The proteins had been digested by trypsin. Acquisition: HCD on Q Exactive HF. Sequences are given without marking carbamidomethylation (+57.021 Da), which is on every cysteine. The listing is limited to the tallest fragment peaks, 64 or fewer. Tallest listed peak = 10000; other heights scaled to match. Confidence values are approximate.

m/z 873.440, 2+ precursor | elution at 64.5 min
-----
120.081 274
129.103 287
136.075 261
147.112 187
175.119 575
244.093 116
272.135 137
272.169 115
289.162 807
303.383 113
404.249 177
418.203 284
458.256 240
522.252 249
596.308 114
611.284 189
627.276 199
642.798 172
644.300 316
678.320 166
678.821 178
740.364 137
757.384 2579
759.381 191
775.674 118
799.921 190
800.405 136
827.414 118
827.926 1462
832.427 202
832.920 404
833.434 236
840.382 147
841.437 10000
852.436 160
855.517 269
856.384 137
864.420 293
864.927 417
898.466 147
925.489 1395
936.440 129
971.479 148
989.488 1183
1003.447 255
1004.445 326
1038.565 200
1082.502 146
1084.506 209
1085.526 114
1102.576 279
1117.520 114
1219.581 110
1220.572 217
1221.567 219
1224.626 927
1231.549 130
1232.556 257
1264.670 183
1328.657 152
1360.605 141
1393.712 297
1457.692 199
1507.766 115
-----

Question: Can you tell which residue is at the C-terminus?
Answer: Arginine [R].

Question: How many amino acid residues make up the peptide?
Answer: Length: 15 residues.

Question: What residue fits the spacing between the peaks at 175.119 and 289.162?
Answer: Subtraction gives 114.043, which matches the residue mass of asparagine (N) (114.043).

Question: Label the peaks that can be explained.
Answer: 175.119: y1; 289.162: y2; 418.203: y3; 644.300: y5; 757.384: y6; 971.479: y8; 1224.626: y11; 799.921: y14²⁺; 522.252: b4; 989.488: b9; 1102.576: b10; 1328.657: b12; 1457.692: b13; 272.135: y2-NH3; 627.276: y5-NH3; 740.364: y6-NH3; 925.489: b9-CH4SO; 1264.670: b12-CH4SO; 1393.712: b13-CH4SO; 841.437: precursor-CH4SO²⁺; 864.420: precursor-H2O²⁺; 864.927: precursor-NH3²⁺; 120.081: imm F

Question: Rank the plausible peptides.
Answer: M(ox)AFRPGVVDLPEENR
Estimated confidence: confident, 99%
Other contenders: none

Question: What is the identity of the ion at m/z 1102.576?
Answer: At m/z 1102.576: b10, corresponding to the first 10 residues (MAFRPGVVDL), charge 1+.